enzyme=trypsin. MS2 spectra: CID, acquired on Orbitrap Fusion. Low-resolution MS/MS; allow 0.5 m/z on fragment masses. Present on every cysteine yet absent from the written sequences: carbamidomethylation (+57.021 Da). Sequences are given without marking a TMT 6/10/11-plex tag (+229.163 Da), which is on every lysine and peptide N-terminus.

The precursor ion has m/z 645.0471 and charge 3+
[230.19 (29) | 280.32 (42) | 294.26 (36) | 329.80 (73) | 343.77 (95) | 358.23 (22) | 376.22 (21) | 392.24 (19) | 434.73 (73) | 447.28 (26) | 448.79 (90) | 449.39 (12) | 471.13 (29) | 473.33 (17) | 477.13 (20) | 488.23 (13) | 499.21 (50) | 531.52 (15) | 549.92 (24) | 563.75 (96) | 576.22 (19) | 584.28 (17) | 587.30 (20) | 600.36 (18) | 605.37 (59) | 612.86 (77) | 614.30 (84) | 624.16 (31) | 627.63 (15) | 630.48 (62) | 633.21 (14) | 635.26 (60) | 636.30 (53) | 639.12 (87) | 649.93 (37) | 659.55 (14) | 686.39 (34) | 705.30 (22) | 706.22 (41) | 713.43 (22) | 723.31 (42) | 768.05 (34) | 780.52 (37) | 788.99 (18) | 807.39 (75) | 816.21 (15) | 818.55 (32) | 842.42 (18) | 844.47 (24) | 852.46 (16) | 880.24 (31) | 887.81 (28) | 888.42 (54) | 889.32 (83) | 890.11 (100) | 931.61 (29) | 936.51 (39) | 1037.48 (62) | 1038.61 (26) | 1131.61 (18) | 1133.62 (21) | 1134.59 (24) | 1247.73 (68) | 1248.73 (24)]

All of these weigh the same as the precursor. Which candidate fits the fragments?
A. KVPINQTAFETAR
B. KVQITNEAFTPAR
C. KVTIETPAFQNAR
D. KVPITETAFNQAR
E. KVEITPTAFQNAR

D = KVPITETAFNQAR. b and y ions matched: 12 for A, 9 for B, 14 for C, 23 for D and 16 for E.

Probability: 0.99
Annotated peaks: [(488.23, "y4"), (635.26, "y5"), (706.22, "y6"), (807.39, "y7"), (936.51, "y8"), (1037.48, "y9"), (576.22, "y10++"), (1247.73, "y11"), (624.16, "y11++"), (587.30, "b1"), (294.26, "b1++"), (686.39, "b2"), (343.77, "b2++"), (392.24, "b3++"), (448.79, "b4++"), (563.75, "b6++"), (614.30, "b7++"), (649.93, "b8++"), (723.31, "b9++"), (780.52, "b10++"), (844.47, "b11++"), (880.24, "b12++"), (471.13, "y4-NH3"), (639.12, "p-H2O+++"), (1038.61, "y9 isotope"), (1248.73, "y11 isotope")]